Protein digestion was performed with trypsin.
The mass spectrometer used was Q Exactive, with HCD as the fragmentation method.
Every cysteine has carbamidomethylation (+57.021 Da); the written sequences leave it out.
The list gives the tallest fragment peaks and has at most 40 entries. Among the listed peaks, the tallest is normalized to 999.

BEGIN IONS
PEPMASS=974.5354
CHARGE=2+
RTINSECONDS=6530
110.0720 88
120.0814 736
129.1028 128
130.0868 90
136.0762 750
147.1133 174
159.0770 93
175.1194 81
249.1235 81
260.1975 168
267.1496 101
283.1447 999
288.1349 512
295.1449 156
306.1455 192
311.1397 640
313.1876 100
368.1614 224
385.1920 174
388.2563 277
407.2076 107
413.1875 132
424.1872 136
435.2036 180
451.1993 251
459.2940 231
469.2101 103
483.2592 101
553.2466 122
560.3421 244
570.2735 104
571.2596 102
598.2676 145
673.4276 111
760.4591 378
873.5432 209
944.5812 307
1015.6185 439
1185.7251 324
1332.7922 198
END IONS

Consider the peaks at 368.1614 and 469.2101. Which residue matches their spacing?
Gap 101.0487: threonine (T), residue mass 101.0477.

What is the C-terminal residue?
It is lysine (K).

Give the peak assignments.
147.1133 y1 +K; 260.1975 y2 +I; 388.2563 y4 +GA; 459.2940 y5 +A; 560.3421 y6 +T; 673.4276 y7 +L; 760.4591 y8 +S; 873.5432 y9 +I; 944.5812 y10 +A; 1015.6185 y11 +A; 1185.7251 y13 +GL; 1332.7922 y14 +F; 311.1397 b2 +YF; 368.1614 b3 +G; 469.2101 b4 +T; 129.1028 y1-H2O; 130.0868 y1-NH3; 451.1993 b4-H2O; 598.2676 b5-H2O; 283.1447 a2; 159.0770 internal GT; 249.1235 internal TF; 267.1496 internal FF-CO; 288.1349 internal FGT-H2O; 295.1449 internal FF; 306.1455 internal FGT; 313.1876 internal GLAA; 120.0814 imm(F); 136.0762 imm(Y)

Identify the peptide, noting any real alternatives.
YFGTFFGLAAISLTAGAIK
Estimated confidence: 99%

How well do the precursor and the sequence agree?
The calculated value is m/z 974.5326, and the resulting error is +2.9 ppm.

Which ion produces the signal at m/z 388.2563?
The ion y4 accounts for m/z 388.2563: the last 4 residues (GAIK), charge 1+.

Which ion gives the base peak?
m/z 283.1447 is identified as a2, representing the first 2 residues (YF), charge 1+, minus CO.